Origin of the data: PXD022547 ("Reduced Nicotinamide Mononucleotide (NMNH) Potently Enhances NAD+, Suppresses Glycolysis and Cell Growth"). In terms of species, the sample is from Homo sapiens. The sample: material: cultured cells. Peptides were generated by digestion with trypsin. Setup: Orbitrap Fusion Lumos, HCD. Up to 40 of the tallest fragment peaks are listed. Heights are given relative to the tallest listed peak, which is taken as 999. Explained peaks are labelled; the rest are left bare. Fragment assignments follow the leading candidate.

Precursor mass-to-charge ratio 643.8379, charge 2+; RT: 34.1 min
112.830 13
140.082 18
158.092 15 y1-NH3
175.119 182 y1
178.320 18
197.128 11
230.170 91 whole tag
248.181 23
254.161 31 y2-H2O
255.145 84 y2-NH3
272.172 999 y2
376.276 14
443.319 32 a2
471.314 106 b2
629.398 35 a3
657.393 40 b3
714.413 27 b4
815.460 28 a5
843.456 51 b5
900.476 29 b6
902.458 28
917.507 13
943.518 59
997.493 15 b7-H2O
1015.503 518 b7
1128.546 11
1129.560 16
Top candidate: [Acetyl]-AK[TMT6plex]WGEGDPR, probability 0.99
Mods: acetylation on the N-terminus and a TMT 6/10/11-plex tag on K2; Formula: C54[13C]4H88N15[15N]O17; Monoisotopic mass: 1285.6618 Da; Precursor mass error: -0.4 ppm; Intensity explained: 91%; Bonds covered: 7 of 8; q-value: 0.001; Source protein: Activator of 90 kDa heat shock protein ATPase homolog 1 (AHSA1, O95433); Location: 2-10; Organism: Homo sapiens; Measured neutral mass: 1285.661 Da